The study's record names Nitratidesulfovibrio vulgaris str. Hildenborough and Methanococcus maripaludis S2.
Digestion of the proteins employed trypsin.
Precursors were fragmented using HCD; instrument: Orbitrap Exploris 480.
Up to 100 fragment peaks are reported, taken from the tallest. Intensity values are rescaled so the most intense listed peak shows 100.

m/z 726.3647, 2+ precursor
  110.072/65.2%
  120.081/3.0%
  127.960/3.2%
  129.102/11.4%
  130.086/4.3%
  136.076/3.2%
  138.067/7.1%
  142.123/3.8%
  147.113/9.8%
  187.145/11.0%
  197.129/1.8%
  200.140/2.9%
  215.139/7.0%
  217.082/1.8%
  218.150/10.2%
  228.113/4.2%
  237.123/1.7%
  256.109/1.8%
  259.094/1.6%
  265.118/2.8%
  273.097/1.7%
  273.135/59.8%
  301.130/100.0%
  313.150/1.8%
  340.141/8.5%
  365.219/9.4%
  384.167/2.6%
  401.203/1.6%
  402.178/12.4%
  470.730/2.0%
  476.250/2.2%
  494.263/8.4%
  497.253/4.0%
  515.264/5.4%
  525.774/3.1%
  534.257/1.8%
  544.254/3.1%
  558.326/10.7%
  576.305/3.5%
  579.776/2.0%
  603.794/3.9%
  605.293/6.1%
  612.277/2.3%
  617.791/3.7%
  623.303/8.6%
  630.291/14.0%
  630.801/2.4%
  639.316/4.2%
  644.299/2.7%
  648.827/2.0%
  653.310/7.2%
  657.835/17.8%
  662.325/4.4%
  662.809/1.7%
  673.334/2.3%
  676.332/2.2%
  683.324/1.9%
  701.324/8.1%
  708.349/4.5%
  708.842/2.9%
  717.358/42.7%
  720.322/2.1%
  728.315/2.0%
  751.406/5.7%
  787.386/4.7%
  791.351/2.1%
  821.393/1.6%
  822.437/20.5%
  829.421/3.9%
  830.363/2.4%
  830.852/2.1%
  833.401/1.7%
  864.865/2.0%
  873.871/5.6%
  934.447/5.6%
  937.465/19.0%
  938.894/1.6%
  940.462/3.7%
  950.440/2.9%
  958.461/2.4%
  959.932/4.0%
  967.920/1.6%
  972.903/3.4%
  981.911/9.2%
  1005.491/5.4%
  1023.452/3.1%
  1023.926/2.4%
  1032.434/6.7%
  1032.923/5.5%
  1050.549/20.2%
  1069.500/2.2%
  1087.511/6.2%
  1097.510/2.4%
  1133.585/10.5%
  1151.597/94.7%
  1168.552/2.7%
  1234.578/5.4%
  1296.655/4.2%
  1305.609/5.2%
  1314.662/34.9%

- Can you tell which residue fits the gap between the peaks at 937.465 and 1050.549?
  A residue mass of 113.084, that of leucine or isoleucine (L/I), matches the observed gap of 113.084.

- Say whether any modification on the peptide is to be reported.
  None to report.

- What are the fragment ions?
  y1 +K (147.113) | y2 +A (218.150) | y3 +F (365.219) | y4 +E (494.263) | y5 +E (623.303) | y6 +K (751.406) | y7 +A (822.437) | y8 +D (937.465) | y9 +I (1050.549) | y9^2 (525.774) | y10 +T (1151.597) | y10^2 (576.305) | y11 +Y (1314.662) | y11^2 (657.835) | b2 +HY (301.130) | b3 +T (402.178) | b4 +I (515.264) | b5 +D (630.291) | b6 +A (701.324) | b7 +K (829.421) | b8 +E (958.461) | b9 +E (1087.511) | b9^2 (544.254) | b10 +F (1234.578) | b10^2 (617.791) | b11 +A (1305.609) | b11^2 (653.310) | y1-H2O (129.102) | y1-NH3 (130.086) | y2-H2O (200.140) | y4-H2O (476.250) | y5-H2O (605.293) | y10-H2O (1133.585) | y11-H2O (1296.655) | y11-H2O^2 (648.827) | b3-H2O (384.167) | b4-H2O (497.253) | b5-H2O (612.277) | b6-H2O (683.324) | b8-H2O (940.462) | b8-H2O^2 (470.730) | b9-H2O (1069.500) | b11-H2O^2 (644.299) | a2 (273.135) | a6 (673.334) | p-H2O^2 (717.358) | TI-CO internal (187.145) | TI-H2O internal (197.129) | TI internal (215.139) | YT-CO internal (237.123) | EE internal (259.094) | YT internal (265.118) | TIDA internal (401.203) | KEEF internal (534.257) | immonium H (110.072) | immonium F (120.081) | immonium Y (136.076)

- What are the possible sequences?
  1. HYTIDAKEEFAK (confident, 99%)

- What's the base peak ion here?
  The peak at m/z 301.130 comes from b2, that is, the first 2 residues (HY), charge 1+.

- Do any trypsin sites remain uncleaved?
  1, located after K7.